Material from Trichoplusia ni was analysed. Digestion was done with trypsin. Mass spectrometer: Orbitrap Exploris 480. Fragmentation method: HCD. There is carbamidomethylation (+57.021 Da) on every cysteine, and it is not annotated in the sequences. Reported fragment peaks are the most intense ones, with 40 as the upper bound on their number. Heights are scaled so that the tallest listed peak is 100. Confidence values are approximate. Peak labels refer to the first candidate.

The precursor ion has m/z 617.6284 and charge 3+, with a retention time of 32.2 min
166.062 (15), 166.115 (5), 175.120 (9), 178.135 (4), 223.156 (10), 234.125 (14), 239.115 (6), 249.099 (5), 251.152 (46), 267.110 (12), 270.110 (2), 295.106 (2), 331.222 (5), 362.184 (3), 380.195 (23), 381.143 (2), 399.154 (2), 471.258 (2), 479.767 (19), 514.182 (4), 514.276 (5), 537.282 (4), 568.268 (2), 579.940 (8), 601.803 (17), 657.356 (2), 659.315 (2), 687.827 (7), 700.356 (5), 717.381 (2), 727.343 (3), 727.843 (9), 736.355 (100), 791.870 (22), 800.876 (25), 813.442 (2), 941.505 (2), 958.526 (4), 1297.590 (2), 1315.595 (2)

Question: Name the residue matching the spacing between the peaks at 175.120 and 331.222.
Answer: Delta = 156.102; match: arginine (R) (residue mass 156.101).

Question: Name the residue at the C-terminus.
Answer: R (arginine).

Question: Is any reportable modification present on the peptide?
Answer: No, there is none to report.

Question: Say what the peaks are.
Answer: {"166.115": "y(2)^2", "175.120": "y(1)", "223.156": "a(2)", "239.115": "int HE-CO", "249.099": "int HE-H2O", "251.152": "b(2)", "267.110": "int HE", "270.110": "int PGD", "331.222": "y(2)", "362.184": "b(3)-H2O", "380.195": "b(3)", "399.154": "int EPGD", "471.258": "y(7)-NH3^2", "479.767": "y(7)^2", "514.182": "int PGDED", "514.276": "y(4)-NH3", "537.282": "y(8)^2", "579.940": "y(14)^3", "601.803": "y(9)^2", "659.315": "y(10)^2", "687.827": "y(11)^2", "700.356": "y(5)-NH3", "717.381": "y(5)", "727.343": "y(12)-H2O^2", "727.843": "y(12)-NH3^2", "736.355": "y(12)^2", "791.870": "y(13)-H2O^2", "800.876": "y(13)^2", "813.442": "y(6)-NH3", "941.505": "y(7)-NH3", "958.526": "y(7)"}

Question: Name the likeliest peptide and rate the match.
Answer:
1. LHEPGDEDQLWAERR [confident, 99%]